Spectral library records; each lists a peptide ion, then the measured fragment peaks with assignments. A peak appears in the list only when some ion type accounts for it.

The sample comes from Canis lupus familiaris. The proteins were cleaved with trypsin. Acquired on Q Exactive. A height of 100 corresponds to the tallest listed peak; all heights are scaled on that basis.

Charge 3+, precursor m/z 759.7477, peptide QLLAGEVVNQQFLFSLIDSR
837.441:100.0 y7
262.150:83.3 y2
1097.586:55.6 y9
242.149:48.0 b2
690.378:47.3 y6
783.918:35.9 y13^2
612.329:33.1 b6
175.119:28.5 y1
377.177:28.2 y3
490.260:25.0 y4
229.117:24.2 int(EV)
Confidence in the match: 0.99